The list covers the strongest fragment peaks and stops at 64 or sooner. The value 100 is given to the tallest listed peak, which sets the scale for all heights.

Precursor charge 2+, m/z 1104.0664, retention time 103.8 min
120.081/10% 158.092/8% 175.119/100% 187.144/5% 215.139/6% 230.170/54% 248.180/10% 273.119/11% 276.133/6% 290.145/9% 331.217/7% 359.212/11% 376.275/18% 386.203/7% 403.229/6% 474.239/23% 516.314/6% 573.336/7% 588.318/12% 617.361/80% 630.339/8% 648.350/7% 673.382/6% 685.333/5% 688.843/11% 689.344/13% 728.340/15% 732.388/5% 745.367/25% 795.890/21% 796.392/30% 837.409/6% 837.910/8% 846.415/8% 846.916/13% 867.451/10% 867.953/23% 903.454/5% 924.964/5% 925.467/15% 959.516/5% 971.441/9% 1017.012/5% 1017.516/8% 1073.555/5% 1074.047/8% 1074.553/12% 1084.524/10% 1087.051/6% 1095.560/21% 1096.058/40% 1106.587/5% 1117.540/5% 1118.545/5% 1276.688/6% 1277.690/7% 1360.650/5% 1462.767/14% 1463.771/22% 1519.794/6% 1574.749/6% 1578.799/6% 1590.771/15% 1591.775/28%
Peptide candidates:
1. (tmt)-EDRDWGLFQVDTIIDR: very strong
PTMs: a TMT 6/10/11-plex tag on the N-terminus; Monoisotopic mass: 2206.1221 Da; Precursor error: -1.8 ppm; Intensity explained: 81%; Bonds covered: 14 of 15; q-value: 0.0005; Source protein: Cytochrome b5-related protein (Cyt-b5-r, P19967); Residues: 342-357; Taxon: Drosophila melanogaster; Observed mass: 2206.118 Da
Ions assigned:
120.081/10% [Imm-F] 158.092/8% [y1-NH3] 175.119/100% [y1] 187.144/5% [internal-TI-CO] 215.139/6% [internal-TI] 230.170/54% [intact tag] 248.180/10% [?] 273.119/11% [y2-NH3] 276.133/6% [internal-FQ] 290.145/9% [y2] 331.217/7% [a1] 359.212/11% [b1] 376.275/18% [?] 386.203/7% [y3-NH3] 403.229/6% [y3] 474.239/23% [b2] 516.314/6% [y4] 573.336/7% [?] 588.318/12% [?] 617.361/80% [y5] 630.339/8% [b3] 648.350/7% [?] 673.382/6% [?] 685.333/5% [?] 688.843/11% [b9++] 689.344/13% [b9++ isotope] 728.340/15% [b4-NH3] 732.388/5% [y6] 745.367/25% [b4] 795.890/21% [b11++] 796.392/30% [b11++ isotope] 837.409/6% [b12-H2O++] 837.910/8% [b12-H2O++ isotope] 846.415/8% [b12++] 846.916/13% [b12++ isotope] 867.451/10% [y14++] 867.953/23% [?] 903.454/5% [?] 924.964/5% [y15++] 925.467/15% [?] 959.516/5% [y8] 971.441/9% [b6-NH3] 1017.012/5% [b15++] 1017.516/8% [b15++ isotope] 1073.555/5% [?] 1074.047/8% [?] 1074.553/12% [?] 1084.524/10% [b7-NH3] 1087.051/6% [?] 1095.560/21% [parent-NH3++] 1096.058/40% [parent-NH3++ isotope] 1106.587/5% [y9] 1117.540/5% [?] 1118.545/5% [?] 1276.688/6% [y11] 1277.690/7% [y11 isotope] 1360.650/5% [?] 1462.767/14% [y12] 1463.771/22% [y12 isotope] 1519.794/6% [?] 1574.749/6% [?] 1578.799/6% [?] 1590.771/15% [b11] 1591.775/28% [b11 isotope]

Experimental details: This one is from Drosophila melanogaster. Sample details: run type: fraction series; strain: w1118; material: thorax (skeletal muscle), male; mixed conditions: age 1 week and 8 weeks; fraction: 13. Enzyme: trypsin. Measured on Orbitrap Fusion (HCD).